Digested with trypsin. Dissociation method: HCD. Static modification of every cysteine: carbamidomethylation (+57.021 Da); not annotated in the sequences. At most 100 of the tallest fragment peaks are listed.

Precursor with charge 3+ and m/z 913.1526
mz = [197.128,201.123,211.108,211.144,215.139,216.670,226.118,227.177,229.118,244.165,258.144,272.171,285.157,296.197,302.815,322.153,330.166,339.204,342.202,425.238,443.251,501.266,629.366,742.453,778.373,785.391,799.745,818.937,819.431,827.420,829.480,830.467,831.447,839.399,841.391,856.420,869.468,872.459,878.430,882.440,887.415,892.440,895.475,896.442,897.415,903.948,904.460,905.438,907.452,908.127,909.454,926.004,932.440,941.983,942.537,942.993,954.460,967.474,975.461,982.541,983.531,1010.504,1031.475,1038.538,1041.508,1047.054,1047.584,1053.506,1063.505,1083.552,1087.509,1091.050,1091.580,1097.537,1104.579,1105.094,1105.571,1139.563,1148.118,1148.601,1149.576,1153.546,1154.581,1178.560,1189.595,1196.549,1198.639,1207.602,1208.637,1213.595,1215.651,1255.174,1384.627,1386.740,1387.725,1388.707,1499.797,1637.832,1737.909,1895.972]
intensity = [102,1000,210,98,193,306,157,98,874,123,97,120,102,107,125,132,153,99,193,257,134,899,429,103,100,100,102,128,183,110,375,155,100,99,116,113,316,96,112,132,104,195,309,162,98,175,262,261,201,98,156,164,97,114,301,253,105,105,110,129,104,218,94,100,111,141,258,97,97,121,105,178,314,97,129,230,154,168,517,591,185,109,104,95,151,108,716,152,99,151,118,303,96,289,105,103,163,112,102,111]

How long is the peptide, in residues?
24 residues long.

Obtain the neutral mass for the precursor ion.
2736.436 Da, from (m/z − 1.00728) × 3.

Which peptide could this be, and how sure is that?
EVITSDELLTHLGNCLLSIKPQEK [0.99]

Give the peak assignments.
a2 201.123; y4 501.266; b2 229.118; y21++ 1198.639; y20++ 1148.118; y5 629.366; y7 829.480; y15++ 869.468; y22++ 1255.174; y12 1386.740; b4-H2O 425.238; b2-H2O 211.108; int. IT 215.139; b3 342.202; y16++ 926.004; y13 1499.797; int. PQ 226.118; y18++ 1047.054; b4 443.251; y17++ 982.541; y19++ 1104.579; y14++ 818.937; b10-H2O 1083.552; y6 742.453; int. LGN 285.157; y15 1737.909; int. IT-H2O 197.128; int. LL 227.177; y2-H2O 258.144

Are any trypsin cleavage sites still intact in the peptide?
No site was missed.

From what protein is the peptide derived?
Ubiquitin carboxyl-terminal hydrolase MINDY-1 (Mindy1, Q76LS9), residues 159 to 182.

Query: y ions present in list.
y4, y5, y6, y7, y12, y13, y14, y15, y16, y17, y18, y19, y20, y21 and y22.

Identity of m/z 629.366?
m/z 629.366 corresponds to y5, i.e. the last 5 residues (KPQEK), charge 1+.